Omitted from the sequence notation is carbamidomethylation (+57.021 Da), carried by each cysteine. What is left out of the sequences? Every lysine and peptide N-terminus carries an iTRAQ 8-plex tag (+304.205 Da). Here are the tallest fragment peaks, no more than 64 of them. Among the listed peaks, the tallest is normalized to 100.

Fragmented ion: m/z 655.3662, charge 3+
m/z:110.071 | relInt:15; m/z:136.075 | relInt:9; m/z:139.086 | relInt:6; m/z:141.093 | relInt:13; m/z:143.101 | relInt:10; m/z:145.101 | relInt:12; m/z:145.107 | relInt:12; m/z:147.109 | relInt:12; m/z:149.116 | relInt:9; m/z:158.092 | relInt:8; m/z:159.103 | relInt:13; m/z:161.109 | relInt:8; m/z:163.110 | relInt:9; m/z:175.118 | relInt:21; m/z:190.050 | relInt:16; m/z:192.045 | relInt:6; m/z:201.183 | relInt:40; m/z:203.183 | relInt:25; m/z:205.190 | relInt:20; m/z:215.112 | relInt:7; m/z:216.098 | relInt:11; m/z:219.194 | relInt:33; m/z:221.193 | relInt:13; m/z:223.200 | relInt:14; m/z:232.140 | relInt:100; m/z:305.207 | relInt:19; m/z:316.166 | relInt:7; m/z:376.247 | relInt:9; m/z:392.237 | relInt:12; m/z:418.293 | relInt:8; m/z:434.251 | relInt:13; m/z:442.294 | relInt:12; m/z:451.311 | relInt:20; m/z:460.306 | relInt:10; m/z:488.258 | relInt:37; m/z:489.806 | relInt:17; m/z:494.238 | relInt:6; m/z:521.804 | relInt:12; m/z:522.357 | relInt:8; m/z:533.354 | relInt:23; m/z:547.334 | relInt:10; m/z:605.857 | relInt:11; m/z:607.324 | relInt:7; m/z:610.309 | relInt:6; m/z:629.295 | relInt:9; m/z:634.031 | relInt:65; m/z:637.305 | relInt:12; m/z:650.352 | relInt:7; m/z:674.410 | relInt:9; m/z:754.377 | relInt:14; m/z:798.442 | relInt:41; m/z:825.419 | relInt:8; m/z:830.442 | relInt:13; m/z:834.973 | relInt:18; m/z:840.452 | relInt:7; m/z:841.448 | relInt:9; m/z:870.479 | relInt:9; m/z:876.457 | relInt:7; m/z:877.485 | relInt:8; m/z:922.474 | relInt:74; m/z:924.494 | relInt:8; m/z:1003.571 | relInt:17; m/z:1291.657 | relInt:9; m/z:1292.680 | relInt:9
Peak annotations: {"232.140": "y2+", "922.474": "y8+", "634.031": "precursor-CH4SO+++", "175.118": "y1+", "754.377": "y6+", "392.237": "b1+", "521.804": "b4++", "605.857": "b6++", "158.092": "y1-NH3+", "825.419": "y7+", "607.324": "y5+", "215.112": "y2-NH3+", "316.166": "PAF internal", "610.309": "b3+", "494.238": "y4+"}
Peptide call: SM[+15.9949]AKPAFLFDGR (high)
Modified residues: oxidation on M2; Chemical formula: C75[13C]14H142N22[15N]2O23S; Mass error: -2.2 ppm; Intensity explained: 34%; Bonds covered: 9 of 11; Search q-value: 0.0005; Protein: UDP-glucose 6-dehydrogenase (PTTT1_LOCUS43523, A0A8J9SGH1); Taxon: Phaeodactylum tricornutum; Measured neutral mass: 1963.077 Da; Residues the ladder does not order: M2-A3, F9-D10

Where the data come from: Material from Phaeodactylum tricornutum was analysed. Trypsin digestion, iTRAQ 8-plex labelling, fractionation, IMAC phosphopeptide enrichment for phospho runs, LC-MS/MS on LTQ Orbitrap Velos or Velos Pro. Recorded for this sample: material: cells. Cleavage enzyme: trypsin. Spectra were acquired on LTQ Orbitrap Velos.